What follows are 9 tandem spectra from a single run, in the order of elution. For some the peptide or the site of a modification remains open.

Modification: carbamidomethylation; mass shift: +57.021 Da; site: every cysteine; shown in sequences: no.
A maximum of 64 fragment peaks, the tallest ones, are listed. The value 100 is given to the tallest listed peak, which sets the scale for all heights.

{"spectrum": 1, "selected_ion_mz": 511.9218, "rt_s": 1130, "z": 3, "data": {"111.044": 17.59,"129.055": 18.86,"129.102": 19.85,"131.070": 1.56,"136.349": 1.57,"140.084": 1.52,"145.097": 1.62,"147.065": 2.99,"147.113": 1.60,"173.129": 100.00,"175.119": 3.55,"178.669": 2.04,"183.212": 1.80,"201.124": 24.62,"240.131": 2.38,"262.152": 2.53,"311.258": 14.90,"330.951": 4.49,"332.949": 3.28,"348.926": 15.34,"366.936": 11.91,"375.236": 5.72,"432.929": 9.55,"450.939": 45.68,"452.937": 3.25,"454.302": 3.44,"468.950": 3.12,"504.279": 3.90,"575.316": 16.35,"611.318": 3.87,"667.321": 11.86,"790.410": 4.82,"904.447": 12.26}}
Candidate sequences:
1. TVDGEKNSQAEISR (secure)
Mods: none
Assignments: 173.129 = a2; 175.119 = y1; 201.124 = b2; 262.152 = y2; 375.236 = y3; 504.279 = y4; 575.316 = y5; 667.321 = y12(2+); 790.410 = y7; 904.447 = y8

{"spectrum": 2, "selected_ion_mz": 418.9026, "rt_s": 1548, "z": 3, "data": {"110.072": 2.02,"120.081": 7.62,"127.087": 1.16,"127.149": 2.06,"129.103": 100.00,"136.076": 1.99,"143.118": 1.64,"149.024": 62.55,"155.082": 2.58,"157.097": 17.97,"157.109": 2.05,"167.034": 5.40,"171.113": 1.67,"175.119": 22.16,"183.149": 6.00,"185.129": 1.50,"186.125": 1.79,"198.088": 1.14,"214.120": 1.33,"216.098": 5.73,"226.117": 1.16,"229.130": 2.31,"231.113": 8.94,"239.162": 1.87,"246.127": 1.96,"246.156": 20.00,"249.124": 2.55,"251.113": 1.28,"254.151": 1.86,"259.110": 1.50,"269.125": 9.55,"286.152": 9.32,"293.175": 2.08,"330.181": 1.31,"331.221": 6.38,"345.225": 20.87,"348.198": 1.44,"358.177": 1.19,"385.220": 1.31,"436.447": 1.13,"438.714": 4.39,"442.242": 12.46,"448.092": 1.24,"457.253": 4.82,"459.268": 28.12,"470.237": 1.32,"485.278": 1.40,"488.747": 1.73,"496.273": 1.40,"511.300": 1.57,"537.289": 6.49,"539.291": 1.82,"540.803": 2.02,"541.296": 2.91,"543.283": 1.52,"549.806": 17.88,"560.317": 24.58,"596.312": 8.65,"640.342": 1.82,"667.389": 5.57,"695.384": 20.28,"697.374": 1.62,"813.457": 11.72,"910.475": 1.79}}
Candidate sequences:
1. GVERPGVTNVAR (secure)
Mods: none
Assignments: 127.087 = int(PG-CO); 129.103 = a2; 143.118 = int(VA-CO); 155.082 = int(PG); 157.097 = b2; 157.109 = y1-H2O; 171.113 = int(VA); 175.119 = y1; 186.125 = int(NV-CO); 198.088 = int(TN-H2O); 214.120 = int(NV); 216.098 = int(TN); 229.130 = y2-NH3; 246.156 = y2; 254.151 = int(PGV); 286.152 = int(ER); 345.225 = y3; 348.198 = b7(2+); 385.220 = int(VER); 442.242 = b4; 459.268 = y4; 496.273 = b10-H2O(2+); 511.300 = a5; 539.291 = b5; 541.296 = y10-NH3(2+); 549.806 = y10(2+); 560.317 = y5; 596.312 = b6; 667.389 = a7; 695.384 = b7; 813.457 = y8; 910.475 = b9

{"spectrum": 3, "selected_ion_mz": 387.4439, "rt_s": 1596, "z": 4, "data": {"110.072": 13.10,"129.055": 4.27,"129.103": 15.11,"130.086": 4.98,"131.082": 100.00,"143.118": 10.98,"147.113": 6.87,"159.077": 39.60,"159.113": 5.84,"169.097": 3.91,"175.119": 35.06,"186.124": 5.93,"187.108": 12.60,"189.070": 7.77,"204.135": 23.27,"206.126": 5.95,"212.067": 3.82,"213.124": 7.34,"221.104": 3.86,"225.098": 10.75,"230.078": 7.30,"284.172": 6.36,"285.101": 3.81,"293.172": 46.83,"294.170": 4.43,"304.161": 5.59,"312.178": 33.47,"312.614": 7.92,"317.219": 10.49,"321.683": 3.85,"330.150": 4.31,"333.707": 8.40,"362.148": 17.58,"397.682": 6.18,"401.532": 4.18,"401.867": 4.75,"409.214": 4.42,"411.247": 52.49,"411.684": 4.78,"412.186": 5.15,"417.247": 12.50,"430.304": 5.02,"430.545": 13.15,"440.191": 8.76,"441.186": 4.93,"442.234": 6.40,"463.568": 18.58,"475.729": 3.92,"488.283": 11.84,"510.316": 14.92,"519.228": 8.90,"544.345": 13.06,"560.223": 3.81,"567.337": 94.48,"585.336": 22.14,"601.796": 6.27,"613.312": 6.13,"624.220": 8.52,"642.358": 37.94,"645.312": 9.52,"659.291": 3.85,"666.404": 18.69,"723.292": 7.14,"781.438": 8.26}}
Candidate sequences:
1. SAVSHM[Oxidation]HDVGVVHR (secure)
Mods: oxidation on M6
Assignments: 110.072 = H immonium; 131.082 = a2; 159.077 = b2; 159.113 = int(VS-CO); 169.097 = int(VS-H2O); 175.119 = y1; 187.108 = int(VS); 206.126 = y3(2+); 225.098 = int(SH); 284.172 = y5(2+); 285.101 = int(HM[Oxidation]); 294.170 = y2-H2O; 312.178 = y2; 333.707 = y6(2+); 401.532 = y10(3+); 401.867 = y10(3+) 13C; 411.247 = y3; 430.545 = y11(3+); 441.186 = b8(2+); 463.568 = y12(3+); 510.316 = y4; 519.228 = b10(2+); 567.337 = y5; 601.796 = y10(2+); 613.312 = y11-CH4SO(2+); 645.312 = y11(2+); 666.404 = y6; 781.438 = y7

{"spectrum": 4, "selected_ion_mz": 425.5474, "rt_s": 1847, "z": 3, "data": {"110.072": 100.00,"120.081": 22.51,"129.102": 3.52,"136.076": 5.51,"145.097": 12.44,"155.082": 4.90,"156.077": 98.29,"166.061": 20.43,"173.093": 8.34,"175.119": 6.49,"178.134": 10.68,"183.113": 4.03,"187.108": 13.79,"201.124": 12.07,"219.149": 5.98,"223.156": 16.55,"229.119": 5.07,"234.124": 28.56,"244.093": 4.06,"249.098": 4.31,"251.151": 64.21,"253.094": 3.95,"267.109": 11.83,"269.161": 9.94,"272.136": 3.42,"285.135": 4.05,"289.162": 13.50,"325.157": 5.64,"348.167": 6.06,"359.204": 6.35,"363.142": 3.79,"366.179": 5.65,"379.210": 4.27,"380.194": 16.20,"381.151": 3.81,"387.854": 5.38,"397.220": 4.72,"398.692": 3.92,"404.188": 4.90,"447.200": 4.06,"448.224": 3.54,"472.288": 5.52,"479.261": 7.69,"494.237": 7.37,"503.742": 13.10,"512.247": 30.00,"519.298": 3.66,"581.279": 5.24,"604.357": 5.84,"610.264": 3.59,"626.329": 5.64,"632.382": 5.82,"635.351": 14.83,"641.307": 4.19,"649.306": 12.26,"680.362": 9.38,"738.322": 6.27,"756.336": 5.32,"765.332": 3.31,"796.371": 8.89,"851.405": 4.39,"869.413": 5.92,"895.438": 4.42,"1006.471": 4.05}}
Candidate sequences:
1. LHEVFHDQLH (secure)
Mods: none
Assignments: 110.072 = H immonium; 120.081 = F immonium; 156.077 = y1; 201.124 = int(EV-CO); 223.156 = a2; 229.119 = int(EV); 244.093 = int(DQ); 249.098 = int(HE-H2O); 251.151 = b2; 253.094 = int(HD); 267.109 = int(HE); 269.161 = y2; 285.135 = int(FH); 325.157 = y5(2+); 348.167 = int(HEV-H2O); 366.179 = int(HEV); 379.210 = y3-H2O; 380.194 = b3; 381.151 = int(HDQ); 387.854 = y9(3+); 397.220 = y3; 398.692 = y6(2+); 448.224 = y7(2+); 479.261 = b4; 494.237 = y4-H2O; 503.742 = b8(2+); 512.247 = y4; 581.279 = y9(2+); 626.329 = b5; 649.306 = y5; 796.371 = y6; 895.438 = y7; 1006.471 = b8

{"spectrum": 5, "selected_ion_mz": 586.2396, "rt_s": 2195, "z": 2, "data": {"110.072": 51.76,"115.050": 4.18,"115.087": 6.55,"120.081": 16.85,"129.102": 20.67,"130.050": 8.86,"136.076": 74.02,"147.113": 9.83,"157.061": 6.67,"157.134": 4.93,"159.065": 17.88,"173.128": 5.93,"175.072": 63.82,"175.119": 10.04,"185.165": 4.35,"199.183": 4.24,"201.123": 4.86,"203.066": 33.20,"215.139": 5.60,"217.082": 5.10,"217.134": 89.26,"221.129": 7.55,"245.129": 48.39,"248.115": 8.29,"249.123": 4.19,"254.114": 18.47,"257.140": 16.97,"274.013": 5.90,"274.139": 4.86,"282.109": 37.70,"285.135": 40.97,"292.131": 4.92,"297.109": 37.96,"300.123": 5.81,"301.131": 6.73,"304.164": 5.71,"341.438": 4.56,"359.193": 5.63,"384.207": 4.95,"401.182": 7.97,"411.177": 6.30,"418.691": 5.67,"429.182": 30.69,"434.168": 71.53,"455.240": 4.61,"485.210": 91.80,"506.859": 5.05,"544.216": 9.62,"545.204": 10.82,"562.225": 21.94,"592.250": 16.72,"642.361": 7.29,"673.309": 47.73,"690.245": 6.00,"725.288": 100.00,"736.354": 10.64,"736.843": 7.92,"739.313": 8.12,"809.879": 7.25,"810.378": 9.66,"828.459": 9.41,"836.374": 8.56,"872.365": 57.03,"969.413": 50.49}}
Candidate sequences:
1. DSPFYQHYD (secure)
Mods: none
Assignments: 110.072 = H immonium; 120.081 = F immonium; 136.076 = Y immonium; 175.072 = a2; 203.066 = b2; 217.134 = int(PF-CO); 245.129 = int(PF); 282.109 = b3-H2O; 292.131 = int(YQ); 297.109 = y2; 300.123 = b3; 301.131 = int(HY); 429.182 = b4-H2O; 434.168 = y3; 485.210 = y7(2+); 544.216 = y4-H2O; 545.204 = y4-NH3; 562.225 = y4; 592.250 = b5-H2O; 673.309 = int(PFYQH); 725.288 = y5; 836.374 = int(PFYQHY); 872.365 = y6; 969.413 = y7

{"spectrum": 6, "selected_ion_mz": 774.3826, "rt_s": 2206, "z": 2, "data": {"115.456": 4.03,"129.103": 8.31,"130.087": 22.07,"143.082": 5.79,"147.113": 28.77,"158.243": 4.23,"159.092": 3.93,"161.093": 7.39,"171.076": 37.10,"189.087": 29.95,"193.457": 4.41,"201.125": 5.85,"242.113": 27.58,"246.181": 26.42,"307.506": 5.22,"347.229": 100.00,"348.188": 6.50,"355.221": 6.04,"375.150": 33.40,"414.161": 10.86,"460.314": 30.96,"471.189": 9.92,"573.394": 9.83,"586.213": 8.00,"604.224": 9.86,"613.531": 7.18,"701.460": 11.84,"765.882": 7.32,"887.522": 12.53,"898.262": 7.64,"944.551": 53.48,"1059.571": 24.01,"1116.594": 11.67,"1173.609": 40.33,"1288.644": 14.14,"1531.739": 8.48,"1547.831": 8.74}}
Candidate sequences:
1. TSADGGDGGEQLLTVK (secure)
Mods: none
Assignments: 129.103 = y1-H2O; 130.087 = y1-NH3; 147.113 = y1; 161.093 = a2; 171.076 = b2-H2O; 189.087 = b2; 201.125 = int(TV); 242.113 = b3-H2O; 246.181 = y2; 347.229 = y3; 375.150 = b4; 414.161 = b5-H2O; 460.314 = y4; 471.189 = b6-H2O; 573.394 = y5; 586.213 = b7-H2O; 604.224 = b7; 701.460 = y6; 765.882 = prec-NH3(2+); 887.522 = y8; 944.551 = y9; 1059.571 = y10; 1116.594 = y11; 1173.609 = y12; 1288.644 = y13

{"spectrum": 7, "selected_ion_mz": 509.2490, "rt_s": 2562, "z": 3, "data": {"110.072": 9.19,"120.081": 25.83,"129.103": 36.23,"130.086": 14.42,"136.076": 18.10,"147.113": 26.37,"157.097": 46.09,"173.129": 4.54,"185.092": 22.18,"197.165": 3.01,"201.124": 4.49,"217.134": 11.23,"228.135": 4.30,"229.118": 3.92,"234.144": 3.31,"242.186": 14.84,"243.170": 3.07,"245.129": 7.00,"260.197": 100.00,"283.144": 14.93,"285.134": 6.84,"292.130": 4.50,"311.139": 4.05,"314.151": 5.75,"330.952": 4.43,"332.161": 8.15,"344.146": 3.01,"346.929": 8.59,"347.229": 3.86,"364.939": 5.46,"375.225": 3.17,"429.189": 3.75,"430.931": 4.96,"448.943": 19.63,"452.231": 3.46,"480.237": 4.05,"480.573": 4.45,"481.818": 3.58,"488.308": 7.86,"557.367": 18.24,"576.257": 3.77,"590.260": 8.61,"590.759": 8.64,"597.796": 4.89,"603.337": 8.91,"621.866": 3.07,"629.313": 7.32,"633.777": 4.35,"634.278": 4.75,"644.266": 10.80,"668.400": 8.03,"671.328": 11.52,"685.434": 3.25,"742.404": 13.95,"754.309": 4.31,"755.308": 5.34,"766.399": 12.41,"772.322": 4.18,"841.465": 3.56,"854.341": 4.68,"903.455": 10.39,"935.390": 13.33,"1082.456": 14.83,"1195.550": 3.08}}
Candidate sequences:
1. SPFYQHYDLDLK (secure)
Mods: none
Assignments: 110.072 = H immonium; 120.081 = F immonium; 129.103 = y1-H2O; 130.086 = y1-NH3; 136.076 = Y immonium; 147.113 = y1; 157.097 = a2; 185.092 = b2; 201.124 = int(DL-CO); 217.134 = int(PF-CO); 229.118 = int(DL); 242.186 = y2-H2O; 243.170 = y2-NH3; 245.129 = int(PF); 260.197 = y2; 283.144 = int(FY-CO); 292.130 = int(YQ); 311.139 = int(FY); 314.151 = b3-H2O; 332.161 = b3; 344.146 = int(DLD); 375.225 = y3; 429.189 = int(YQH); 452.231 = y7(2+); 480.237 = y11(3+); 480.573 = y11(3+) 13C; 488.308 = y4; 576.257 = b9(2+); 597.796 = y9(2+); 603.337 = y5; 633.777 = b10(2+); 634.278 = b10(2+) 13C; 671.328 = y10(2+); 766.399 = y6; 903.455 = y7

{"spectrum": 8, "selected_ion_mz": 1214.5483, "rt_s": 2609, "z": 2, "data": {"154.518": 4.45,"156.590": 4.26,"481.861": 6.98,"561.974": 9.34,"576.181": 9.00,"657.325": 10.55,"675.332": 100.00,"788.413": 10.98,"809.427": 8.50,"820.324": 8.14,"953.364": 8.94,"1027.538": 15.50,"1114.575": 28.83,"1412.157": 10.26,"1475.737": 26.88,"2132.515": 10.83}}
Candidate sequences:
1. AEEFTEMDPTYSPAALPQSSEK (uncertain)
Assignments: 657.325 = y6-H2O; 675.332 = y6; 788.413 = y7; 820.324 = b7-H2O; 953.364 = b8; 1027.538 = y10; 1114.575 = y11; 1475.737 = y14

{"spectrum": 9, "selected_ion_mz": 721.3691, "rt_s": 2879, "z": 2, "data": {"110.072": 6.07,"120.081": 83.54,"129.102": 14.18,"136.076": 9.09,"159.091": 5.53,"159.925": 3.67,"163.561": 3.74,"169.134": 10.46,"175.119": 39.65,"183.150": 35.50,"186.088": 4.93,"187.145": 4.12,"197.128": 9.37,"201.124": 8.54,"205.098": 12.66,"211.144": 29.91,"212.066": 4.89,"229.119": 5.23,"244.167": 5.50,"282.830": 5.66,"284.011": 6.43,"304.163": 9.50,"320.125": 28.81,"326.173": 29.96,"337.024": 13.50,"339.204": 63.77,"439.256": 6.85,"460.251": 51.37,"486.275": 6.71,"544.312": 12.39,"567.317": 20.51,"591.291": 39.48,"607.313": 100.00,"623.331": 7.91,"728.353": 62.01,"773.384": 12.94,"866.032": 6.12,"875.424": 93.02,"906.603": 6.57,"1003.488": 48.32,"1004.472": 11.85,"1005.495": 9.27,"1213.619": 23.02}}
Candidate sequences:
1. IDPLQFHMGVER (secure)
Mods: none
Assignments: 110.072 = H immonium; 120.081 = F immonium; 175.119 = y1; 183.150 = int(PL-CO); 201.124 = a2; 211.144 = int(PL); 229.119 = b2; 304.163 = y2; 326.173 = b3; 339.204 = int(PLQ); 439.256 = b4; 460.251 = y4; 486.275 = int(PLQF); 567.317 = b5; 591.291 = y5; 607.313 = y10(2+); 623.331 = int(PLQFH); 728.353 = y6; 875.424 = y7; 1003.488 = y8; 1213.619 = y10

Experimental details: Sample origin: Homo sapiens. Fragmentation = HCD.